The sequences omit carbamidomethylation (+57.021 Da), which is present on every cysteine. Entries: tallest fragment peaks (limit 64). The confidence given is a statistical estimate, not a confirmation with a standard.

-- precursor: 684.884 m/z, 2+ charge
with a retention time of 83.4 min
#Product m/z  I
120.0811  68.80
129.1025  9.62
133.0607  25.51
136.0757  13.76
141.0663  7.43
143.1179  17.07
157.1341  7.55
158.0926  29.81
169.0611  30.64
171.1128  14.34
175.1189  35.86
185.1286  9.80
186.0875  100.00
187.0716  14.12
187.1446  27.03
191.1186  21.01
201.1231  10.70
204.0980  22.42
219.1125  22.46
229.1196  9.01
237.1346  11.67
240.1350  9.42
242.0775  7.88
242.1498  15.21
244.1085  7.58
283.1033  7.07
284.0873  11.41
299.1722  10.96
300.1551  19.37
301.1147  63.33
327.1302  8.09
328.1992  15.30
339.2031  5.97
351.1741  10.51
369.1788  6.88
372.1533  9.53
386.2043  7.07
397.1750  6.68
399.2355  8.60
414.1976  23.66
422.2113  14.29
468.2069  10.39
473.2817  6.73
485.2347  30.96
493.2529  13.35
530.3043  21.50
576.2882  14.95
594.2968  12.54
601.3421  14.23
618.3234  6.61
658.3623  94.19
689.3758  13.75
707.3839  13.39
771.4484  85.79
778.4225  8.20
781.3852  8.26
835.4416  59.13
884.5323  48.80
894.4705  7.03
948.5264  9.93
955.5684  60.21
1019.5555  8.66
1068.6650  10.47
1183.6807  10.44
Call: NADIAIIGAGGAGLR (99%)
Monoisotopic mass: 1367.7521 Da
Matched intensity: 63%
Bonds covered: 10 of 14
Source protein: Fumarate reductase flavoprotein subunit (frdA, B4EWY7)
Protein's organism: Proteus mirabilis
Marked peaks: 186.0875 -> b2, 658.3623 -> y8, 771.4484 -> y9, 301.1147 -> b3, 955.5684 -> y11, 884.5323 -> y10, 175.1189 -> y1, 485.2347 -> b5, 169.0611 -> b2-NH3, 158.0926 -> a2, 414.1976 -> b4, 530.3043 -> y6, 300.1551 -> int(ADI), 143.1179 -> int(IG-CO), 328.1992 -> y3-NH3, 242.1498 -> int(IGA), 171.1128 -> int(IG), 601.3421 -> y7, 187.0716 -> int(AD), 284.0873 -> b3-NH3, 299.1722 -> int(IGAG), 201.1231 -> int(DI-CO), 1183.6807 -> y13, 468.2069 -> b5-NH3, 185.1286 -> int(IA), 229.1196 -> int(DI), 399.2355 -> y4-NH3, 157.1341 -> int(IA-CO), 283.1033 -> b3-H2O, 386.2043 -> a4, 473.2817 -> y5, 397.1750 -> b4-NH3

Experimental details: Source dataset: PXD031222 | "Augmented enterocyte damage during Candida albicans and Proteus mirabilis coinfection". Organisms in this study: Candida albicans and Proteus mirabilis HI4320. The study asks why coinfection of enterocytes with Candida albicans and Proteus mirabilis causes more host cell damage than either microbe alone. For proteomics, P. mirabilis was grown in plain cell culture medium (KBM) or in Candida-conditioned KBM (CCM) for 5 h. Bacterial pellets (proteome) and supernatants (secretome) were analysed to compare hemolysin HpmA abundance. Recorded for this sample: strain: HI4320; medium: KBM cell culture medium; treatment: none (unconditioned medium); time: 5 h. The proteins had been digested by trypsin. The peptides were measured on Q Exactive HF.